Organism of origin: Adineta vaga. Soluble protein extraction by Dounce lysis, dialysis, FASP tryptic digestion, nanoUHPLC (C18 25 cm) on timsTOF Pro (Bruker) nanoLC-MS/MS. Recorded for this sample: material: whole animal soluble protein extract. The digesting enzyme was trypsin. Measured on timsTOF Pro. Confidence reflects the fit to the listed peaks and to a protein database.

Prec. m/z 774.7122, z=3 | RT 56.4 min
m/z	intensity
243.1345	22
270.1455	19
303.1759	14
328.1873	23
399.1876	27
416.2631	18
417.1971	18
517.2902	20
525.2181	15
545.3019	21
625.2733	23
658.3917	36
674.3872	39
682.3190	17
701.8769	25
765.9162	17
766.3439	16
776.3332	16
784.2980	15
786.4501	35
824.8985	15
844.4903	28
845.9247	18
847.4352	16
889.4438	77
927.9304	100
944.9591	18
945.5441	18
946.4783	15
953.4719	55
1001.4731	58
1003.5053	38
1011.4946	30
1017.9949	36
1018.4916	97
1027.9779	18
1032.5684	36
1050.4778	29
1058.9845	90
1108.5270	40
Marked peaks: {"674.39": "y5", "844.49": "y7", "945.54": "y8", "1032.57": "y9", "701.88": "y12^2+", "765.92": "y13^2+", "845.92": "y14^2+", "889.44": "y15^2+", "953.47": "y16^2+", "1017.99": "y17^2+", "417.20": "b4", "944.96": "y16-NH3^2+", "270.15": "b3-H2O", "399.19": "b4-H2O"}
Peptide call: SSLEQSC[Carbamidomethyl]QELQSTAVELEKR
Conf.: confident, 99%
Other possibilities: none
Theoretical neutral mass: 2321.1169 Da; Precursor error: -0.9 ppm; Share of listed intensity explained: 34%; Precursor neutral mass: 2321.115 Da